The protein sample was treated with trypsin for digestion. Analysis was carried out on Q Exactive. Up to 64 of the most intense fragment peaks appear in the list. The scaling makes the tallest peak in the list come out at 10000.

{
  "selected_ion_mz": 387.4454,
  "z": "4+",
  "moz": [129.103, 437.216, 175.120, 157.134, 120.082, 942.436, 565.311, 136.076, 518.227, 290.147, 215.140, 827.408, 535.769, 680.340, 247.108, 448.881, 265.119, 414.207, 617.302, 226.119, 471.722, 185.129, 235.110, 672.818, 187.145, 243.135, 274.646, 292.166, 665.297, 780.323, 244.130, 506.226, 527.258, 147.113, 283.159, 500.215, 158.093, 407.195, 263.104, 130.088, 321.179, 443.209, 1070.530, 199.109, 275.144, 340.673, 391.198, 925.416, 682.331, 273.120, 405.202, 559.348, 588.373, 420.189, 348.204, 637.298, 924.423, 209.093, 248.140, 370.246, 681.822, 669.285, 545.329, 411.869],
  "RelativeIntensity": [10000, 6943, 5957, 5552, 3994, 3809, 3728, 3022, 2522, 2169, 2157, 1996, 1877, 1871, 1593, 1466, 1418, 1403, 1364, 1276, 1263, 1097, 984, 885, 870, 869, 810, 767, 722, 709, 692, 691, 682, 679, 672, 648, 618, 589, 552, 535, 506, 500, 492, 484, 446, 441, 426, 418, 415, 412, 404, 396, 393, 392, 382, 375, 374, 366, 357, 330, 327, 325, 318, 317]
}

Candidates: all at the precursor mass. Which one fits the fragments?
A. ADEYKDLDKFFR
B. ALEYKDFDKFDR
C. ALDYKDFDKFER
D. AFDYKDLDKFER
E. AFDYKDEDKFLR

Final answer: B, ALEYKDFDKFDR.

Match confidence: 0.99
Fragment ions:
175.120	y1
290.147	y2
437.216	y3
565.311	y4
283.159	y4²⁺
680.340	y5
340.673	y5²⁺
827.408	y6
414.207	y6²⁺
942.436	y7
471.722	y7²⁺
1070.530	y8
535.769	y8²⁺
617.302	y9²⁺
411.869	y9³⁺
681.822	y10²⁺
185.129	b2
158.093	y1-NH3
273.120	y2-NH3
420.189	y3-NH3
274.646	y4-NH3²⁺
405.202	y6-H2O²⁺
924.423	y7-H2O
925.416	y7-NH3
527.258	y8-NH3²⁺
672.818	y10-H2O²⁺
157.134	a2
215.140	int. LE-CO
235.110	int. DF-CO
243.135	int. LE
244.130	int. KD
263.104	int. DF
292.166	int. YK
391.198	int. KDF
407.195	int. YKD
506.226	int. KDFD
120.082	imm. F
136.076	imm. Y